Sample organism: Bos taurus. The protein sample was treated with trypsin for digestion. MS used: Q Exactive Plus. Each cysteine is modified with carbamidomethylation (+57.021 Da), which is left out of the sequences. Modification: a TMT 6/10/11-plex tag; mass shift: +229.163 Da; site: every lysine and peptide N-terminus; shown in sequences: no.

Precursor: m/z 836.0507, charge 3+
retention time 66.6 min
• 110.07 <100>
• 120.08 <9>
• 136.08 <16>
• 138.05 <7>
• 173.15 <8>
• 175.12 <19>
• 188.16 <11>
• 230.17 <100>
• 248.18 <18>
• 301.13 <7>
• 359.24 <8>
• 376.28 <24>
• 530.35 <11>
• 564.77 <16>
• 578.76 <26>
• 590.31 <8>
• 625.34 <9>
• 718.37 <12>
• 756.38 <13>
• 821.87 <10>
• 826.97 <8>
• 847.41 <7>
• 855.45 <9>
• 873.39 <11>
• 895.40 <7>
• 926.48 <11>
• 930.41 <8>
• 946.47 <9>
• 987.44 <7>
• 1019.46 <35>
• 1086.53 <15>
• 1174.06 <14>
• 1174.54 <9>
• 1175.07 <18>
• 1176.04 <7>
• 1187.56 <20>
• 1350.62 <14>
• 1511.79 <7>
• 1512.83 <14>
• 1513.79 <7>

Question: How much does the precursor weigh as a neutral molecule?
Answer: Applying (m/z − 1.00728) × 3 yields 2505.130 Da.

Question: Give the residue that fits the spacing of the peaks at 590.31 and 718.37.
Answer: Delta = 128.06; match: glutamine (Q) (residue mass 128.06).

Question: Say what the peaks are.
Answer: 175.12 y_1, 359.24 y_3, 625.34 y_5, 756.38 y_6, 855.45 y_7, 926.48 y_8, 1086.53 y_9, 1187.56 y_10, 1350.62 y_11, 590.31 b_3, 718.37 b_4, 847.41 b_5, 1019.46 b_7, 578.76 b_8++, 821.87 y_14-NH3++, 301.13 internal HY, 110.07 imm. H, 136.08 imm. Y, 230.17 cleaved tag

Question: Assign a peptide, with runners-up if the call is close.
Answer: SSWQEGDHYTCAVMHEALR
Assignment confidence: very strong
Not ruled out: none found